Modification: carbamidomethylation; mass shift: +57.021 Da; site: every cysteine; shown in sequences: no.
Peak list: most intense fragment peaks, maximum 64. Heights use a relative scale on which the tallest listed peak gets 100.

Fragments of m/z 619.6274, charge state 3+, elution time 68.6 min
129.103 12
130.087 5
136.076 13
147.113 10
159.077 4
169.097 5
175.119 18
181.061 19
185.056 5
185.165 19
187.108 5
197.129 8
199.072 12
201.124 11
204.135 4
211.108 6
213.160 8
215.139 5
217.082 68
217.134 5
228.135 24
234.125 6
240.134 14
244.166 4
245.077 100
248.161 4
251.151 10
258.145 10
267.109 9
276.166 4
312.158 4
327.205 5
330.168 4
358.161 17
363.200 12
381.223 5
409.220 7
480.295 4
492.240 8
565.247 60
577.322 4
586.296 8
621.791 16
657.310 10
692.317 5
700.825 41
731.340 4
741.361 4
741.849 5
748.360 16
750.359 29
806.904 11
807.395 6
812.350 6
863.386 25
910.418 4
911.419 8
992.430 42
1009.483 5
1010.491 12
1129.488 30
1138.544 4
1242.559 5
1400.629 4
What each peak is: {"b2": 245.08, "a2": 217.08, "y9^2": 565.25, "y8": 992.43, "y12^2": 700.83, "y9": 1129.49, "y13^2": 750.36, "y7": 863.39, "int(IV-CO)": 185.17, "y1": 175.12, "b3": 358.16, "y10^2": 621.79, "y6": 748.36, "int(VSA-H2O)": 240.13, "y3": 363.20, "y14^2": 806.90, "int(VSA)": 258.15, "y11^2": 657.31, "int(LH)": 251.15, "int(HE)": 267.11, "int(IV)": 213.16, "y4": 492.24, "int(SALH)": 409.22, "y12-NH3^2": 692.32, "int(VS-H2O)": 169.10, "int(VS)": 187.11, "y13-NH3^2": 741.85, "a3": 330.17, "int(SA)": 159.08, "y2": 276.17, "y6-NH3": 731.34}
Leading candidate: DEIVSALHEDQQESTR (confident)
Elemental formula: C75H121N23O32
Bonds covered: 13 of 15
From protein: Isoform a of Allophagy receptor allo-1 (allo-1, Q9U389-2)
Residues: 346-361
Organism: Caenorhabditis elegans
Neutral mass: 1855.860 Da
Order not fixed by the main ion series: D1-E2

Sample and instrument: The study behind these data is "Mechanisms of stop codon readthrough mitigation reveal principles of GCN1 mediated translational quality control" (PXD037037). The study's record names Caenorhabditis elegans and Homo sapiens. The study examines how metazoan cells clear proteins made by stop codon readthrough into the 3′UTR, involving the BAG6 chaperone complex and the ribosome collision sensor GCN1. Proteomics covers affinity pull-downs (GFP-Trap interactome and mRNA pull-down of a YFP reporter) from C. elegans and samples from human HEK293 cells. The digest was prepared with trypsin. Note that the data were acquired on Q Exactive HF with HCD fragmentation.